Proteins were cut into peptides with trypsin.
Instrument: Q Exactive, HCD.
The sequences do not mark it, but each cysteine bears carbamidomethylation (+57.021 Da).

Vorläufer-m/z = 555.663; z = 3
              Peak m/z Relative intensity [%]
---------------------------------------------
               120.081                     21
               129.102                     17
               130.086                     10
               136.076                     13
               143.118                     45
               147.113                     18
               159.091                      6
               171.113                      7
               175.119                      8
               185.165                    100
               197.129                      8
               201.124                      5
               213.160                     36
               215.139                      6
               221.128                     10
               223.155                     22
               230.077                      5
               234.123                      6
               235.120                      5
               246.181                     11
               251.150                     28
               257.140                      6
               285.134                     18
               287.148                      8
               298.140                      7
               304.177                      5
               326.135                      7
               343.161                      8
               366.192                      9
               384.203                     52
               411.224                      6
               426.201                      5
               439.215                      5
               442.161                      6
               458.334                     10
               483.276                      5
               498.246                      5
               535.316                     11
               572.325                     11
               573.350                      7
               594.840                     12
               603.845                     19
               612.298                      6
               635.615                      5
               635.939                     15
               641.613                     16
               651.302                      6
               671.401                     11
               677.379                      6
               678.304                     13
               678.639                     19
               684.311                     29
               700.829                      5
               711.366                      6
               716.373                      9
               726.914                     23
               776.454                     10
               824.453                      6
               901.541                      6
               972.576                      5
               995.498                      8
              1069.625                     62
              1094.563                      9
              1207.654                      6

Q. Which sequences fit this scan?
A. LVVFHPASQLDVLVK [confident]

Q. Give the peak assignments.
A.
185.17 a2
1069.63 y10
384.20 int(VFH)
213.16 b2
726.91 y13++
120.08 imm F
603.85 y11++
285.13 int(FH)
147.11 y1
129.10 y1-H2O
594.84 y11-H2O++
535.32 y10++
246.18 y2
776.45 y14++
458.33 y4
130.09 y1-NH3
612.30 int(PASQLD)
901.54 y8
257.14 int(FH-CO)
677.38 y12++
1207.65 b11
235.12 int(HP)
972.58 y9

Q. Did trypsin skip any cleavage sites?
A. There are none.

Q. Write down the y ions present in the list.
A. y1, y2, y4, y8, y9, y10, y11, y12, y13 and y14.